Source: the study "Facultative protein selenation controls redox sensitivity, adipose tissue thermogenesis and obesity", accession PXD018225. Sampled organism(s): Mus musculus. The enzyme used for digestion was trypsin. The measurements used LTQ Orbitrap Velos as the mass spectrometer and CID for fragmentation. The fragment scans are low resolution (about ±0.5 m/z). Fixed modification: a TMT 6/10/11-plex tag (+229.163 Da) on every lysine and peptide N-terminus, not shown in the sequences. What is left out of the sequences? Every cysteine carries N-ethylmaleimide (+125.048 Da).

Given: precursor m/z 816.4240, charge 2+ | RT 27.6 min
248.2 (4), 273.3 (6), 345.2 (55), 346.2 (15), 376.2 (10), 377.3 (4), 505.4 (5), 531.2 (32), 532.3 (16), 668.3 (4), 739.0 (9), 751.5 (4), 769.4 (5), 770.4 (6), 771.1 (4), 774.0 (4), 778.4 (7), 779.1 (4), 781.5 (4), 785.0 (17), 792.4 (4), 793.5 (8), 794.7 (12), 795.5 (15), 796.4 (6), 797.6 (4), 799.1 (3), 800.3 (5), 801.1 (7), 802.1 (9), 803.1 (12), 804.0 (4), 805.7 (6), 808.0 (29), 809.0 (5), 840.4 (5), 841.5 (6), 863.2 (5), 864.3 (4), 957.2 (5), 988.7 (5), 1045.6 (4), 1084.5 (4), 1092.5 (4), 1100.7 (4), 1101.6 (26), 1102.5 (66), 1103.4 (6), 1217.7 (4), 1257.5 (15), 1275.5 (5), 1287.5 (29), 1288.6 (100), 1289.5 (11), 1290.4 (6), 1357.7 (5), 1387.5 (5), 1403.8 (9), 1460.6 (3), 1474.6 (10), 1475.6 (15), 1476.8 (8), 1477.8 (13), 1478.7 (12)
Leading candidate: N[Deamidated]ADGGFATYEK (prob. 0.99)
Mods: deamidation on N1
Mass error: +5.5 ppm
Intensity explained: 25%
Backbone bonds with an ion: 7 of 10
Protein: Lanosterol synthase (Lss, Q8BLN5)
Protein's organism: Mus musculus
Observed mass: 1630.833 Da
Interpreted peaks: 345.2 b1, 376.2 y1, 505.4 y2, 531.2 b3, 668.3 y3, 769.4 y4, 792.4 b6, 840.4 y5, 863.2 b7, 1084.5 y8-17, 1101.6 y8, 1287.5 y10